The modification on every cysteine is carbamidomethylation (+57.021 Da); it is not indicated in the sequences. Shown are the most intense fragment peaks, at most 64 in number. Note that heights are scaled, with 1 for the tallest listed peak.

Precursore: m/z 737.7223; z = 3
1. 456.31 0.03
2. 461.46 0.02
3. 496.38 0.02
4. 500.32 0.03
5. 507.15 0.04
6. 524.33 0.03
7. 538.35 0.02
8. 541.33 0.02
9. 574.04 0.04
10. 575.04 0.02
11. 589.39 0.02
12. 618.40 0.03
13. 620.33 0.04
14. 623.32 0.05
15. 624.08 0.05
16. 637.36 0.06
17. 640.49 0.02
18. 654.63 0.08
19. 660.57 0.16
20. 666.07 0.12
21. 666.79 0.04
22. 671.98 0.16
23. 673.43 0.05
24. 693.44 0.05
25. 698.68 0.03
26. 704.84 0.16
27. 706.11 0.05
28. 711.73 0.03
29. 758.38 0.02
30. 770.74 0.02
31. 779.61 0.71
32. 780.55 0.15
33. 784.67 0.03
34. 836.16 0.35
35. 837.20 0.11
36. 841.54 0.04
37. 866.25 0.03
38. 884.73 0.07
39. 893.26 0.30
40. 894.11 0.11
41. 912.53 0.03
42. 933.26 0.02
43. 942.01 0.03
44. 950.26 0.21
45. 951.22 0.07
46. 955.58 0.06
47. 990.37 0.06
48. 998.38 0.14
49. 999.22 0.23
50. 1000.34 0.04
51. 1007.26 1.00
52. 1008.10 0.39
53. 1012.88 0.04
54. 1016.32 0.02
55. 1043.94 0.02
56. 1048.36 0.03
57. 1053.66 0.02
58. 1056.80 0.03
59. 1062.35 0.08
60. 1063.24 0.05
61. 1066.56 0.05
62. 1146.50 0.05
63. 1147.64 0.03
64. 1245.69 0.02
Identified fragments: 461.46 -> y4, 589.39 -> y5, 841.54 -> y7, 912.53 -> y8, 574.04 -> y10++, 1245.69 -> y11, 779.61 -> y14++, 836.16 -> y15++, 893.26 -> y16++, 950.26 -> y17++, 1007.26 -> y18++, 671.98 -> y18+++, 1056.80 -> y19++, 541.33 -> b5, 654.63 -> b6, 998.38 -> y18-H2O++, 666.07 -> y18-H2O+++, 704.84 -> y6 or y19+++
Assignment: VVNNNLVNVVFSAHDQLSNK, near certain, 99%
PTMs: none
Calculated mass: 2210.1444 Da
Error: +0.3 ppm
Matched intensity: 56%
Cleavages seen: 12 of 19
Protein's organism: Mesomycoplasma hyopneumoniae
Neutral mass: 2210.145 Da

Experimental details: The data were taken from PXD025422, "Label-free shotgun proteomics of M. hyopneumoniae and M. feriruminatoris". The study covers Mesomycoplasma hyopneumoniae 232 and Mycoplasma feriruminatoris. The proteins were cleaved with trypsin. Run on LTQ Orbitrap Velos, fragmented with CID. Fragment masses are of low resolution, good to about 0.5 m/z.